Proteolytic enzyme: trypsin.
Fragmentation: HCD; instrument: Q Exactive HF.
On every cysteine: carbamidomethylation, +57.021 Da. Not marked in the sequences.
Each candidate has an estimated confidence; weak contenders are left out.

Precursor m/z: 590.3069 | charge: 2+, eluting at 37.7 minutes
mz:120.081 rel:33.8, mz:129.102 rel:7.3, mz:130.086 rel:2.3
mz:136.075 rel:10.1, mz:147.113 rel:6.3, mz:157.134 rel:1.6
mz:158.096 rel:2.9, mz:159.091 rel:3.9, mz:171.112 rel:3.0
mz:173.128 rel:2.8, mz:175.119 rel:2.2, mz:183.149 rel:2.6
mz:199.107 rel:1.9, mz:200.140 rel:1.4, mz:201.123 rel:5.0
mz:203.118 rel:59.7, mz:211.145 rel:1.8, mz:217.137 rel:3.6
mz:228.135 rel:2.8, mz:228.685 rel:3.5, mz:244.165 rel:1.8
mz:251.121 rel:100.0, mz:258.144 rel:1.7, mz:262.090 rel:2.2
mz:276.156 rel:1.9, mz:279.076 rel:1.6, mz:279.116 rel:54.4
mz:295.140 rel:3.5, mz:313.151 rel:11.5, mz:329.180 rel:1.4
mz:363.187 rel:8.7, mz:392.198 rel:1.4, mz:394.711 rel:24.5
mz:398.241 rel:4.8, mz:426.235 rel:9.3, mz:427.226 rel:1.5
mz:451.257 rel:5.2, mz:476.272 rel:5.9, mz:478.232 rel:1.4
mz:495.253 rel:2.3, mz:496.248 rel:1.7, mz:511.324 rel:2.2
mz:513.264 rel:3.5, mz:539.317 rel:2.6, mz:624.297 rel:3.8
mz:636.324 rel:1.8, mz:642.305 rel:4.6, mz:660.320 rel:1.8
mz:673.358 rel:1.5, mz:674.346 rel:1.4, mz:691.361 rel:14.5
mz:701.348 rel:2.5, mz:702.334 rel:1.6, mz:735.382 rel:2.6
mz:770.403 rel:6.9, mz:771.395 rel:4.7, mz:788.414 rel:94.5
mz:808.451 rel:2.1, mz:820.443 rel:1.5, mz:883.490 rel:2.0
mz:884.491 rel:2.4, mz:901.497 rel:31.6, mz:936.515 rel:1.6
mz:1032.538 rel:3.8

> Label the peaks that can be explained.
imm. F: 120.081
y1-H2O: 129.102
y1-NH3: 130.086
y1: 147.113
internal-PT-CO: 171.112
internal-LS-CO: 173.128
internal-LP-CO: 183.149
internal-PT: 199.107
internal-NL-CO: 200.140
internal-LS: 201.123
internal-LP: 211.145
internal-NL: 228.135
a2: 251.121
y2-H2O: 258.144
y2: 276.156
b2: 279.116
internal-PTN-H2O: 295.140
internal-PTN: 313.151
internal-TNL: 329.180
y3: 363.187
b3: 392.198
y7 2+: 394.711
internal-LPTN: 426.235
y8 2+: 451.257
y4: 476.272
internal-PTNLS: 513.264
internal-PTNLSE: 642.305
y6: 691.361
y7-H2O: 770.403
y7: 788.414
y8-H2O: 883.490
y8: 901.497
y9: 1032.538

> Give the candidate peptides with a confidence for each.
{"FMLPTNLSEK": 0.99}

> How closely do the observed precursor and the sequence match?
Calculated m/z 590.3075 implies an error of -1.1 ppm.

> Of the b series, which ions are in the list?
b2 and b3.

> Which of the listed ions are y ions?
y1, y2, y3, y4, y6, y7, y8 and y9.